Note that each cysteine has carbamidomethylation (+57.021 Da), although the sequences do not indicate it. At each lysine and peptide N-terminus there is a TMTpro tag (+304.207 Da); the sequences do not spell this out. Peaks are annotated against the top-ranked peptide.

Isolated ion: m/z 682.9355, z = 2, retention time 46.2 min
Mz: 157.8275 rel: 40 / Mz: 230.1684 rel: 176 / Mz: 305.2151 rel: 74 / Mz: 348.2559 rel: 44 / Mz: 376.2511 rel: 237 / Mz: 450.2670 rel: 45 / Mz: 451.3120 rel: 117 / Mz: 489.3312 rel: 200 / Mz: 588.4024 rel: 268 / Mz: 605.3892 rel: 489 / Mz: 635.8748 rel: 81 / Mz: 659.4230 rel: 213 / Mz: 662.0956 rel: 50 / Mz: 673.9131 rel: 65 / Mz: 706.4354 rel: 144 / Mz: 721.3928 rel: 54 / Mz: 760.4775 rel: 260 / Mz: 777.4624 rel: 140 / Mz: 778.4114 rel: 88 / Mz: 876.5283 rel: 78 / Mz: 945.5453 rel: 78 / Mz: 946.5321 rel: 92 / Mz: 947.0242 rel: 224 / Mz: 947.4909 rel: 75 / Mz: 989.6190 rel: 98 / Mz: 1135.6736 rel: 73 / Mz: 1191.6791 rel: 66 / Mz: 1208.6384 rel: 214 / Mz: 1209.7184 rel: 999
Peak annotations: y1+ (451.3120), y3+ (605.3892), y4+ (706.4354), y5+ (777.4624), y6+ (876.5283), y7+ (989.6190), b1+ (376.2511), b2+ (489.3312), b3+ (588.4024), b4+ (659.4230), b5+ (760.4775), a1+ (348.2559)
Candidates, best first:
1. ALVATPGK (0.99)
PTMs: only the fixed ones; Elemental formula: C50[13C]14H111N11[15N]4O16; Precursor error: -8.8 ppm; Matched intensity: 48%; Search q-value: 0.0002; Taxon: Homo sapiens; Measured neutral mass: 1363.856 Da

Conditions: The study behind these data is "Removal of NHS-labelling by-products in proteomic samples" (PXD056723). Species in the dataset: Homo sapiens and Bos taurus. Sample conditions: strain: Expi293; material: cell line tryptic peptides; treatment: Tris quench. Protein digestion was performed with trypsin. The mass spectrometer used was Orbitrap Ascend, with HCD as the fragmentation method.